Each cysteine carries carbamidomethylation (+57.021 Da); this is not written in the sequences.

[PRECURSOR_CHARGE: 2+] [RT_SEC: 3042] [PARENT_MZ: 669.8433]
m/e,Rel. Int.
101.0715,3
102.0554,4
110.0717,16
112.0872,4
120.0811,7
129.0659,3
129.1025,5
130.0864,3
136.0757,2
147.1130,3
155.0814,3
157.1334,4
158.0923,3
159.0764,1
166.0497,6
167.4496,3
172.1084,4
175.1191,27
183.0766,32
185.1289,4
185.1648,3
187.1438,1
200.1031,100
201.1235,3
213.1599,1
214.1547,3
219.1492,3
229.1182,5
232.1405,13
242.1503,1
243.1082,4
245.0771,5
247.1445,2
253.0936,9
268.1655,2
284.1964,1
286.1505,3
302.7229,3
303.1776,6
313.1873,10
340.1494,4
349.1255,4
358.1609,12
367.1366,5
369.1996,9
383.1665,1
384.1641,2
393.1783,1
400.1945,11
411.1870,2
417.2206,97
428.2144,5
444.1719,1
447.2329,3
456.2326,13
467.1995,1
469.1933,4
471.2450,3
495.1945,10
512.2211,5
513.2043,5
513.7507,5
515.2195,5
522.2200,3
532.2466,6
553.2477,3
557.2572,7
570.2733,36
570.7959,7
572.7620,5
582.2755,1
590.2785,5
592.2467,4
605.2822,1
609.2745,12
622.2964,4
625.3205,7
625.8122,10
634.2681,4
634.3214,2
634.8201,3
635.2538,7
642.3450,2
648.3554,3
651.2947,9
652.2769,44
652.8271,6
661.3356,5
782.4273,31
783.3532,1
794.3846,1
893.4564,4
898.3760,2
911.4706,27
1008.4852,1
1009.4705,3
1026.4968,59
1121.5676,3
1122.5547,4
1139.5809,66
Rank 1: AQLN[Deamidated]ELVNSHGR (prob. 99%)
PTMs: deamidation on N4; Molecular formula: C55H91N19O20; Protein match: Envoplakin (EVPL, Q92817); Protein positions: 1275-1286; Stretches of unproven order: L6-V7
Assignments:
ion	m/z
y1	175.1191
y2	232.1405
y3	369.1996
y4	456.2326
y5	570.2733
y7	782.4273
y8	911.4706
y9	1026.4968
y9++	513.7507
y10	1139.5809
y11++	634.3214
b2	200.1031
b3	313.1873
b4	428.2144
b5	557.2572
y1-NH3	158.0923
y5-NH3	553.2477
y8-H2O	893.4564
y8-H2O++	447.2329
y9-H2O	1008.4852
y9-NH3	1009.4705
y10-H2O	1121.5676
y10-NH3	1122.5547
y11-H2O++	625.3205
y11-NH3++	625.8122
b2-NH3	183.0766
b4-NH3	411.1870
a2	172.1084
precursor-NH3++	661.3356
int(LV-CO)	185.1648
int(LN[Deamidated]-CO)	201.1235
int(LV)	213.1599
int(QL-CO)	214.1547
int(LN[Deamidated])	229.1182
int(QL)	242.1503
int(N[Deamidated]E)	245.0771
int(LN[Deamidated]E-H2O)	340.1494
int(LN[Deamidated]E)	358.1609
int(LN[Deamidated]EL)	471.2450
imm(Q)	101.0715
imm(E)	102.0554
imm(H)	110.0717
imm(R-NH3)	112.0872
y11++ isotope	634.8201

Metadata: Sample organism: Homo sapiens. Sample conditions: material: saliva; clinical group: healthy; fraction: 3. The proteins underwent trypsin digestion. Fragmentation used: HCD.